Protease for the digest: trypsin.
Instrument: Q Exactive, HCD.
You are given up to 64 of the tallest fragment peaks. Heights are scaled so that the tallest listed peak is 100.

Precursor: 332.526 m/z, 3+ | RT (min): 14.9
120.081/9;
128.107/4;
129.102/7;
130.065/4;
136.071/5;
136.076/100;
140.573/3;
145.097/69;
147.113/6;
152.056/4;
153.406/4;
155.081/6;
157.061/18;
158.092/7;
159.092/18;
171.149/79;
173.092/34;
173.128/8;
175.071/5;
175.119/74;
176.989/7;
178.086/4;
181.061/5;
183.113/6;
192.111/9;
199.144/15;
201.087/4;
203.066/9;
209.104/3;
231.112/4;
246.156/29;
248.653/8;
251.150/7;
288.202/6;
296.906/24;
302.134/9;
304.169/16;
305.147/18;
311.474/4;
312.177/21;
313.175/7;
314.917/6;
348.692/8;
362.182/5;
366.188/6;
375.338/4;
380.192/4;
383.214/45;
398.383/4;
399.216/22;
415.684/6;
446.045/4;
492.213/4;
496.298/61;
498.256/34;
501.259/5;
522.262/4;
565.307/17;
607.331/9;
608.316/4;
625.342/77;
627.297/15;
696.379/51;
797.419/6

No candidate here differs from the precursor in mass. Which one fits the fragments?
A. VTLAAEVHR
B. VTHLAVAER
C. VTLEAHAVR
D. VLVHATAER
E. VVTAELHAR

E.

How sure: 99%
Matched peaks: int TA-CO at 145.10; int TA-H2O at 155.08; y1-NH3 at 158.09; a2 at 171.15; int TA at 173.09; y1 at 175.12; y3++ at 192.11; b2 at 199.14; int AE at 201.09; int HA at 209.10; y2 at 246.16; y4++ at 248.65; int LH at 251.15; int TAE at 302.13; y5-H2O++ at 304.17; y5++ at 313.18; y6++ at 348.69; int ELH-H2O at 362.18; y3-NH3 at 366.19; int ELH at 380.19; y3 at 383.21; y7++ at 399.22; y4 at 496.30; y5-H2O at 607.33; y5-NH3 at 608.32; y5 at 625.34; y6 at 696.38; y7 at 797.42